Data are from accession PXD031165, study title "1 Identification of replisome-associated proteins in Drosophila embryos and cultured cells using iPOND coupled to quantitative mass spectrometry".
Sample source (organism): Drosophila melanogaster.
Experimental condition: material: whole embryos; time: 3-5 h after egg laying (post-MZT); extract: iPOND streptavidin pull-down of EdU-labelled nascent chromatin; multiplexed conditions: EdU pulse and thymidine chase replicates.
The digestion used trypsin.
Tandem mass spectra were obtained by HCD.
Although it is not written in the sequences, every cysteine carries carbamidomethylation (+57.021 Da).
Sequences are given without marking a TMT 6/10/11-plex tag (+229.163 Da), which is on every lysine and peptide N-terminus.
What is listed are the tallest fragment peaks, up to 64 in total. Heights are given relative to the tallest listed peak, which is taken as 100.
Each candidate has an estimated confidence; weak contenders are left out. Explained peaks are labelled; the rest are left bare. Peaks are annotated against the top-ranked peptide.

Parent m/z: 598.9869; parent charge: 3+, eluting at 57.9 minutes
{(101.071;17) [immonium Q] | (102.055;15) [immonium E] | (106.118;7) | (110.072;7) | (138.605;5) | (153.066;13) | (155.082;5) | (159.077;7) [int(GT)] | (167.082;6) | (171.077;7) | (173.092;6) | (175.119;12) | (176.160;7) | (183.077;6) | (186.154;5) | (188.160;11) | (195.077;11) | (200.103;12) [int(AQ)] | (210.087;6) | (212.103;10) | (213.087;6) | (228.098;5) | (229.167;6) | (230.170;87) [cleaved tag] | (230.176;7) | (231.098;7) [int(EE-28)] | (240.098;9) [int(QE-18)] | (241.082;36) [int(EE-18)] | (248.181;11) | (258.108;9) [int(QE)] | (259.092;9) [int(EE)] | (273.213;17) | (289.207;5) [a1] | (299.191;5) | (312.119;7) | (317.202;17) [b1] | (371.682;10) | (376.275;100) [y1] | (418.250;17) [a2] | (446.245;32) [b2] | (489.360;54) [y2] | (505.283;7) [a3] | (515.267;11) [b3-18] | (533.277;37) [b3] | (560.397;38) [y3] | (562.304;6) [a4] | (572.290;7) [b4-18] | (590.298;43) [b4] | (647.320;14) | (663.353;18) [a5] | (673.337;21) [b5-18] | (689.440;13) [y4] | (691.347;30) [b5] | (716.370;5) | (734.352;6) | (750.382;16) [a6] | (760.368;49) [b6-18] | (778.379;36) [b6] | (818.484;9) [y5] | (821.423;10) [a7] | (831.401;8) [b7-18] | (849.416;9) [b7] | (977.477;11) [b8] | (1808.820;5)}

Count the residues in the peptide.
Residues: 13.

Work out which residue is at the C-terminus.
K = lysine.

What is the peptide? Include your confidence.
SESGTSAQEEAIK
Reliability: 99%

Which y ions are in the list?
y1, y2, y3, y4 and y5.

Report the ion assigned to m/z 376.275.
Ion y1 is the peak at m/z 376.275: the last residue (K), charge 1+.